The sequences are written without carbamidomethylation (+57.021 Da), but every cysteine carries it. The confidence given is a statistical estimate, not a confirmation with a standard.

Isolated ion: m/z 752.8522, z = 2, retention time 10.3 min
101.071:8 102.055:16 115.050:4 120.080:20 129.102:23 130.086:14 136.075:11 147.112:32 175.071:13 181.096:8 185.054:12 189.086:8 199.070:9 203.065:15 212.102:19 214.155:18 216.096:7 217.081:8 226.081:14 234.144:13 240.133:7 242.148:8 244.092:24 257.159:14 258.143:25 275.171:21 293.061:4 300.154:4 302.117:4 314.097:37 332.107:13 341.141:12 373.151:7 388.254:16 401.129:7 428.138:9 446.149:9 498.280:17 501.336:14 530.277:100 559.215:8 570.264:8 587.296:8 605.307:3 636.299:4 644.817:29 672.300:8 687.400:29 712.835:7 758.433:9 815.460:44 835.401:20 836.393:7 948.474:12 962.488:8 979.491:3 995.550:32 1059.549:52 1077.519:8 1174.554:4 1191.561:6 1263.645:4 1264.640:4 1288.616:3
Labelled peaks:
147.112	y1 +K
275.171	y2 +Q
388.254	y3 +L
501.336	y4 +L
687.400	y6 +GE
758.433	y7 +A
815.460	y8 +G
962.488	y9 +M(ox)
1059.549	y10 +P
530.277	y10(2+)
587.296	y11(2+) +N
203.065	b2 +DS
332.107	b3 +E
446.149	b4 +N
129.102	y1-18
130.086	y1-17
257.159	y2-18
258.143	y2-17
995.550	y10-64
498.280	y10-64(2+)
185.054	b2-18
314.097	b3-18
428.138	b4-18
175.071	a2
189.086	int. SE-28
199.070	int. SE-18
212.102	int. NP
214.155	int. LQ-28
216.096	int. EN-28
217.081	int. SE
226.081	int. EN-18
242.148	int. LQ
244.092	int. EN
300.154	int. GEL
302.117	int. PM(ox)G
341.141	int. ENP
373.151	int. PM(ox)GA
559.215	int. PM(ox)GAGE
101.071	immonium Q
102.055	immonium E
Leading candidate: DSENPM(ox)GAGELLQK
P(correct): 99%
PTMs: oxidation on M6 | Formula: C61H101N17O25S | Bonds covered: 11 of 13 | Protein's organism: Dictyostelium discoideum

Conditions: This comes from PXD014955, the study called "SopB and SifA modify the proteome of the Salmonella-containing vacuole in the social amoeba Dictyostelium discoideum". Species listed for the study: Dictyostelium discoideum and Salmonella enterica subsp. enterica serovar Typhimurium str. 14028S. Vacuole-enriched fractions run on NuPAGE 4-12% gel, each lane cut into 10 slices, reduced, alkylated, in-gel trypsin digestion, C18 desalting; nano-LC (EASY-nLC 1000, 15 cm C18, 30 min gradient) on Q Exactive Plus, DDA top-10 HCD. Conditions of this sample: fraction: gel slice 4. Proteins were subjected to digestion with trypsin. The technique used to fragment the peptides was HCD.